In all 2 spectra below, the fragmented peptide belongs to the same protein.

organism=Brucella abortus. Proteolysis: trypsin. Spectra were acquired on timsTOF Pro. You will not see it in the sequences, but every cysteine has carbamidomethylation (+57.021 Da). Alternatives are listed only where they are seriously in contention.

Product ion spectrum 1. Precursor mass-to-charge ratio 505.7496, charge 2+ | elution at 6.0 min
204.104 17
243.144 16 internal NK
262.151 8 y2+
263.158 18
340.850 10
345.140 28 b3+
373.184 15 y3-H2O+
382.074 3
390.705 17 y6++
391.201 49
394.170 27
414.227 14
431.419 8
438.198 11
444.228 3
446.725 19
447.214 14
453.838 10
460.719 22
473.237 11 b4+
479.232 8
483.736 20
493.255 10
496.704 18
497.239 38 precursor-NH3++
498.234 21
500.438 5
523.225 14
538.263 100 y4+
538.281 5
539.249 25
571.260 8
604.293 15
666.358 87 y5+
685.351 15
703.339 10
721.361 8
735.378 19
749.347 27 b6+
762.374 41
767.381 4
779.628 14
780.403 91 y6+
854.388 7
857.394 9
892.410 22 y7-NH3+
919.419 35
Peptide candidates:
1. TENKFESR [0.99]

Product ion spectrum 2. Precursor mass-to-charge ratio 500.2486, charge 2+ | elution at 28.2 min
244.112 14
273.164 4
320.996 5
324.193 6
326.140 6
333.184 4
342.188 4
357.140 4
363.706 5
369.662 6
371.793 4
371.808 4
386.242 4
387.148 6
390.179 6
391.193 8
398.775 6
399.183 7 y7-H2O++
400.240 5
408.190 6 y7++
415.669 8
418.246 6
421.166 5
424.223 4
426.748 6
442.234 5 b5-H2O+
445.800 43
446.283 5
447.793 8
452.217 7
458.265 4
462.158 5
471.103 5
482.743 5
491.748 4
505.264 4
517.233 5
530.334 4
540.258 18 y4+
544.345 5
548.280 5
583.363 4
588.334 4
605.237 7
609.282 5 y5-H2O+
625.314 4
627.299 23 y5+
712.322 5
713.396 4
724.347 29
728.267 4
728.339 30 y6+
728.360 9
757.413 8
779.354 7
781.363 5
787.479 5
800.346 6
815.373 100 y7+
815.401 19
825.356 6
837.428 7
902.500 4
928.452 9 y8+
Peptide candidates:
1. ALSTSMFSR [0.99]

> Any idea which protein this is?
SAM dependent methyltransferase, hypothetical (BruAb1_0147, Q57FM5).

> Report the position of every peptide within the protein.
TENKFESR (30-37), ALSTSMFSR (369-377).

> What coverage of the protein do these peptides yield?
17/381 residues (4%).